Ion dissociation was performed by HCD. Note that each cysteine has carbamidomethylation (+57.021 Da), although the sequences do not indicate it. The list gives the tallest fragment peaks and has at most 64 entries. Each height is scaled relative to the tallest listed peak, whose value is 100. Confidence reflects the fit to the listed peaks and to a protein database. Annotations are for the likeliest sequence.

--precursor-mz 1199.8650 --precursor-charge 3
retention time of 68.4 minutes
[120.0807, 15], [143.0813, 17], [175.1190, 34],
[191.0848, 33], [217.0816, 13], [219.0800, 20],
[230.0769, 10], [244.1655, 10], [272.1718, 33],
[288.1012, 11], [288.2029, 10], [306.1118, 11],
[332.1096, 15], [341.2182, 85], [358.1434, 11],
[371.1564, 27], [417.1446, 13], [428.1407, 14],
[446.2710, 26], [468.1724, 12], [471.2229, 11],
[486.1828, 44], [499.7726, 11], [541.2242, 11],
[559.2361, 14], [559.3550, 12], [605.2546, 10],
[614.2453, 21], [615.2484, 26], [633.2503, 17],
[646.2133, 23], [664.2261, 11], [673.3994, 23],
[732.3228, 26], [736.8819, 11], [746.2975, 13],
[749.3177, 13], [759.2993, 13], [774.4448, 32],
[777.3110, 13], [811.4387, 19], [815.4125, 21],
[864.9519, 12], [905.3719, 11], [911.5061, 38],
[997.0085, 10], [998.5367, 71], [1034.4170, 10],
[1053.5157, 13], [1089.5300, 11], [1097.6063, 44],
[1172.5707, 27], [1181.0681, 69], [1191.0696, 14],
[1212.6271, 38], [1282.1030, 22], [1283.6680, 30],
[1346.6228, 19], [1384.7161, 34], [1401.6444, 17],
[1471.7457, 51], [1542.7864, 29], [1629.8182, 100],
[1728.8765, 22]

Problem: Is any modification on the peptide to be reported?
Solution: Yes. What should be reported: oxidation on M1.

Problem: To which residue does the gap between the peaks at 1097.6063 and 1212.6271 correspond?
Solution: The gap amounts to 115.0208; the matching residue is aspartate (D) at residue mass 115.0269.

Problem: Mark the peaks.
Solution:
- 175.1190: y1 +R
- 288.2029: y2 +I
- 446.2710: y4 +GT
- 559.3550: y5 +L
- 673.3994: y6 +N
- 774.4448: y7 +T
- 911.5061: y8 +H
- 998.5367: y9 +S
- 499.7726: y9^2
- 1097.6063: y10 +V
- 1212.6271: y11 +D
- 1283.6680: y12 +A
- 1384.7161: y13 +T
- 1471.7457: y14 +S
- 1542.7864: y15 +A
- 1629.8182: y16 +S
- 815.4125: y16^2
- 1728.8765: y17 +V
- 864.9519: y17^2
- 1053.5157: y20^2 +DDF
- 217.0816: int. SE
- 230.0769: int. DGG
- 332.1096: int. SED
- 120.0807: F immonium

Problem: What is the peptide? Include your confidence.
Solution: M[Oxidation]SEDGGLQESNPCADDFVSASTADVSHTNLGTIR [98%]